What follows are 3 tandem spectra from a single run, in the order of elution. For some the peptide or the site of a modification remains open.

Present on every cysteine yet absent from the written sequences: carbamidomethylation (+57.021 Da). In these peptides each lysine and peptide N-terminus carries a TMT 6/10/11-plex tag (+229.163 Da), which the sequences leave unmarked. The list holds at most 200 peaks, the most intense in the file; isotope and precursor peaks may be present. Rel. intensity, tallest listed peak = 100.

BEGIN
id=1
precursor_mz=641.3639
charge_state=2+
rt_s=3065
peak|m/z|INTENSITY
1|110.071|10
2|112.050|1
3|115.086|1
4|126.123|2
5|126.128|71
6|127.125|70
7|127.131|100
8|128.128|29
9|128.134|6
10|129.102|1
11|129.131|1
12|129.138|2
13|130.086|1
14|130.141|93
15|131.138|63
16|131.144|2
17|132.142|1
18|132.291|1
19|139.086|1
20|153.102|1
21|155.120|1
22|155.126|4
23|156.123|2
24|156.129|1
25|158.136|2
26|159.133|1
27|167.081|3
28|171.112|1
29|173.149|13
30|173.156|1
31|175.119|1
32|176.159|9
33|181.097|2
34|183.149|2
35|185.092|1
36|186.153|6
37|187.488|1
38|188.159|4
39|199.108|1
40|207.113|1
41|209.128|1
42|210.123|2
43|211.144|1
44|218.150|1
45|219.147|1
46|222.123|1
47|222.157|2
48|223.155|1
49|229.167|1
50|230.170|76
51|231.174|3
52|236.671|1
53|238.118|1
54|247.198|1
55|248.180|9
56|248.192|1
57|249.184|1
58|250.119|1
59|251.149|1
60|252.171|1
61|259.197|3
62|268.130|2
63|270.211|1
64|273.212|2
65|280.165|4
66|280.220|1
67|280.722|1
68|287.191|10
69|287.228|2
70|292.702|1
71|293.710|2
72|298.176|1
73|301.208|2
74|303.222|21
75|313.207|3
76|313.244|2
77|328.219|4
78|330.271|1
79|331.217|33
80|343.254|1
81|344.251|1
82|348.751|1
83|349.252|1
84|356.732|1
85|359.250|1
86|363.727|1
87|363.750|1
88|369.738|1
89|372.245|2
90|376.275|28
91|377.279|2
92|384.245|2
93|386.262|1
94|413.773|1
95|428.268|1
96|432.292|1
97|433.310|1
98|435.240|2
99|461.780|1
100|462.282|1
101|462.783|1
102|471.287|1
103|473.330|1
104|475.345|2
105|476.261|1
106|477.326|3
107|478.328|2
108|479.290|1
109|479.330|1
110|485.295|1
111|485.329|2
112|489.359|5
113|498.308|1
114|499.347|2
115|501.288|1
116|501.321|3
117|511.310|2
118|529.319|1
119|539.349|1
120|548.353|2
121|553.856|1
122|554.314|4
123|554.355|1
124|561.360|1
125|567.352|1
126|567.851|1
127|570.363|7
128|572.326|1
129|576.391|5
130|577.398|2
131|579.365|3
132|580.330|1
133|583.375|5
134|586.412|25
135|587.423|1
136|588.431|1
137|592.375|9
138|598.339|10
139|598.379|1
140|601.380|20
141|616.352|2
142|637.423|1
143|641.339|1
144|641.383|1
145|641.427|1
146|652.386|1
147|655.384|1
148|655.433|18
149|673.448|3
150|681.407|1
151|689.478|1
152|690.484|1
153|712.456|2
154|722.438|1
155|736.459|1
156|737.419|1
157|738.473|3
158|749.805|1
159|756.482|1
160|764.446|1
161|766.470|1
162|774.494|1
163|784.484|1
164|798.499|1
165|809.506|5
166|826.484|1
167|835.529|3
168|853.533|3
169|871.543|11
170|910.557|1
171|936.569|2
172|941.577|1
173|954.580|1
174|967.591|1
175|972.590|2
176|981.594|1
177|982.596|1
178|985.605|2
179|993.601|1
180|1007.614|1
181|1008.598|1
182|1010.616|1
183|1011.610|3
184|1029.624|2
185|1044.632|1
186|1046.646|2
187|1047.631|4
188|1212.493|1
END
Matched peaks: 376.275 is y1, 489.359 is y2, 586.412 is y3, 476.261 is y6^2, 331.217 is b1, 428.268 is b2, 529.319 is b3, 359.250 is y1-NH3, 655.433 is y4-H3PO4, 328.219 is y4-H3PO4^2, 756.482 is y5-H3PO4, 853.533 is y6-H3PO4, 511.310 is b3-H2O, 598.339 is b4-H3PO4, 303.222 is a1, 501.321 is a3, 592.375 is prec-H3PO4^2, 230.170 is intact tag, 126.123 is reporter ion, 126.128 is reporter ion, 127.125 is reporter ion, 127.131 is reporter ion, 128.128 is reporter ion, 128.134 is reporter ion, 129.131 is reporter ion, 129.138 is reporter ion, 130.141 is reporter ion, 131.138 is reporter ion, 131.144 is reporter ion, 132.142 is reporter ion M+1, 231.174 is intact tag M+1, 377.279 is y1 M+1
Ranking:
  TPTS[+79.9663]PLK | 98%
Monoisotopic mass: 1280.7147 Da

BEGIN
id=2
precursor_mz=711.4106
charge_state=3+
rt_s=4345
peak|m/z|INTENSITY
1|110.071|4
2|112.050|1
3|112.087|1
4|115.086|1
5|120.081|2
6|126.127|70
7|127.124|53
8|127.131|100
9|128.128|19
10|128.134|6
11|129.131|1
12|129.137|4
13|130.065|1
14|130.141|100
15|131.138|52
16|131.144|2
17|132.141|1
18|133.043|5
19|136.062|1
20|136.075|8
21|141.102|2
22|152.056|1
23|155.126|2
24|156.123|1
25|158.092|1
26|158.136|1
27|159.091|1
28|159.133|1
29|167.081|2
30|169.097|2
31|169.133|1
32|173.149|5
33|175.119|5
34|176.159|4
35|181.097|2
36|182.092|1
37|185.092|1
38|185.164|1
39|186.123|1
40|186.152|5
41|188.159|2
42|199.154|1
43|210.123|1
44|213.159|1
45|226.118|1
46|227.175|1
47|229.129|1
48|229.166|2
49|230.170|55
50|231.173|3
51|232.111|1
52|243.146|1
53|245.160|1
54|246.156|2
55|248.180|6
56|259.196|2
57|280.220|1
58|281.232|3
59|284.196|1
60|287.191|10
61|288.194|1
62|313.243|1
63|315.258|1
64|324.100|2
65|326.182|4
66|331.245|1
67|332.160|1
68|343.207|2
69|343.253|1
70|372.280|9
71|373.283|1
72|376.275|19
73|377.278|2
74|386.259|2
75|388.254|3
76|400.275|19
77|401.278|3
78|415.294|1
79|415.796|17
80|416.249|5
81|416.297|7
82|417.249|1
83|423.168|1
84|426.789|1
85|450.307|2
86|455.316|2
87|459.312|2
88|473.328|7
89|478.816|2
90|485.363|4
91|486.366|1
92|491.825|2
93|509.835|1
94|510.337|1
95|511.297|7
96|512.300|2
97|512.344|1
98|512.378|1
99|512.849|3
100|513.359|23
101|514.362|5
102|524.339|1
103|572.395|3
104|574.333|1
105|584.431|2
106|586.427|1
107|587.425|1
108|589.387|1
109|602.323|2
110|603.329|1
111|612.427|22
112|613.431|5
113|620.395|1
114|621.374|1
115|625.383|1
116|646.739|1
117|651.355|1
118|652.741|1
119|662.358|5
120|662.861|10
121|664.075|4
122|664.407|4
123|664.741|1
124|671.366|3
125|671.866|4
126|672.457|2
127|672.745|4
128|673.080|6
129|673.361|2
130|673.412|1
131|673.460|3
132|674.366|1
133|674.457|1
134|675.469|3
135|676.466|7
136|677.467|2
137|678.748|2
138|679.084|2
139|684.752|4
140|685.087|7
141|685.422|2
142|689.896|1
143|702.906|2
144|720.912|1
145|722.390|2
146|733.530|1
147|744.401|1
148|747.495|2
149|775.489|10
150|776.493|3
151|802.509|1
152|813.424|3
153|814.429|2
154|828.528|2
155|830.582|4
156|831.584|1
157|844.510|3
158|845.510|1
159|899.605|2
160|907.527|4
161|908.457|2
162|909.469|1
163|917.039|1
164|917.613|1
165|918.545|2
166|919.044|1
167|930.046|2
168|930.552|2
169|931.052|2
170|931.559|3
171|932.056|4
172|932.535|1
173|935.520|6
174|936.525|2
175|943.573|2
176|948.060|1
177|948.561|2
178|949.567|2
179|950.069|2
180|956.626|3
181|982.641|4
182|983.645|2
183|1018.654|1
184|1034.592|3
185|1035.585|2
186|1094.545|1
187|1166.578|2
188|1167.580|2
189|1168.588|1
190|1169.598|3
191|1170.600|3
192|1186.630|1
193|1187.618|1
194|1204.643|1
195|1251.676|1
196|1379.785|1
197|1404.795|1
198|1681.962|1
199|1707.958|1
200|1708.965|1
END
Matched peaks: 376.275 is y1, 733.530 is y2, 830.582 is y3, 415.796 is y3^2, 917.613 is y4, 459.312 is y4^2, 287.191 is b1, 400.275 is b2, 513.359 is b3, 612.427 is b4, 775.489 is b5, 935.520 is b6, 1034.592 is b7, 899.605 is y4-H2O, 450.307 is y4-H2O^2, 259.196 is a1, 372.280 is a2, 485.363 is a3, 584.431 is a4, 747.495 is a5, 907.527 is a6, 678.748 is prec-H3PO4^3, 423.168 is internal VYC, 133.043 is imm C(cam), 136.075 is imm Y, 230.170 is intact tag, 126.127 is reporter ion, 127.124 is reporter ion, 127.131 is reporter ion, 128.128 is reporter ion, 128.134 is reporter ion, 129.131 is reporter ion, 129.137 is reporter ion, 130.141 is reporter ion, 131.138 is reporter ion, 131.144 is reporter ion, 132.141 is reporter ion M+1, 231.173 is intact tag M+1, 288.194 is b1 M+1, 373.283 is a2 M+1, 377.278 is y1 M+1, 401.278 is b2 M+1, 416.297 is y3^2 M+1, 486.366 is a3 M+1, 514.362 is b3 M+1, 613.431 is b4 M+1, 679.084 is prec-H3PO4^3 M+1, 776.493 is b5 M+1, 831.584 is y3 M+1, 936.525 is b6 M+1
Ranking:
  GLIVYCVT[+79.9663]SPKK | 55%
  GLIVYCVTS[+79.9663]PKK | 45%

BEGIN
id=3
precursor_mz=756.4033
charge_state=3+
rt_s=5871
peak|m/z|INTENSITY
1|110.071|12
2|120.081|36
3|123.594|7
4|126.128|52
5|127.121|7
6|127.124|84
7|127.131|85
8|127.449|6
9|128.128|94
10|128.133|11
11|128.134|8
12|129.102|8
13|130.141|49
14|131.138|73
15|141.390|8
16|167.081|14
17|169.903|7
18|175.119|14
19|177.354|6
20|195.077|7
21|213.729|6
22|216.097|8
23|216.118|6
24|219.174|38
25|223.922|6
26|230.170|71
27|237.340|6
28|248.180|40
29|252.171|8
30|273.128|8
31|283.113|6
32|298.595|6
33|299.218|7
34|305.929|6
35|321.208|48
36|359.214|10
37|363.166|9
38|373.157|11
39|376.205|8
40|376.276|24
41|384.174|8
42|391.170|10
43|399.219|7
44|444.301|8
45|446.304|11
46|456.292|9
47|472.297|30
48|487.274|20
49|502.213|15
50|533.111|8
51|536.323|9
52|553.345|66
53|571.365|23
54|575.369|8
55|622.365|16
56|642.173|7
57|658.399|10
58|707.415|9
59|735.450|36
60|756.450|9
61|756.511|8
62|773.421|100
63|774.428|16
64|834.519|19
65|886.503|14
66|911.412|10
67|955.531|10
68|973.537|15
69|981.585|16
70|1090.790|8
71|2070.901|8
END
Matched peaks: 175.119 is y1, 456.292 is y4, 553.345 is y5, 359.214 is b1, 472.297 is b2, 571.365 is b3, 658.399 is b4, 773.421 is b5, 886.503 is b6, 973.537 is b7, 536.323 is y5-NH3, 622.365 is y6-H3PO4, 735.450 is y7-H3PO4, 834.519 is y8-H3PO4, 981.585 is y9-H3PO4, 955.531 is b7-H2O, 444.301 is a2, 216.097 is internal SQ, 363.166 is internal SQF, 120.081 is imm F, 230.170 is intact tag, 126.128 is reporter ion, 127.121 is reporter ion, 127.124 is reporter ion, 127.131 is reporter ion, 128.128 is reporter ion, 128.133 is reporter ion, 128.134 is reporter ion, 130.141 is reporter ion, 131.138 is reporter ion, 774.428 is b5 M+1
Ranking:
  ELVSDLSSQFVIS[+79.9663]PPALR | 99%
Monoisotopic mass: 2266.1813 Da

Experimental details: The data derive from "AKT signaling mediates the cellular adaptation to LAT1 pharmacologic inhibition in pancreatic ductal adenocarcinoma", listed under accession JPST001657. This sample is of Homo sapiens origin. The study asks how pancreatic cancer cells adapt to pharmacologic inhibition of the amino acid transporter LAT1. MIA PaCa-2 cells were treated with the LAT1 inhibitor JPH203, and a second experiment combined it with the AKT inhibitor MK-2206. Each experiment is one TMT-multiplexed set: the phosphoproteomics set was enriched by IMAC and run as several fractions, and the combination set was run as two runs. Digestion was done with trypsin. Instrument | Q Exactive.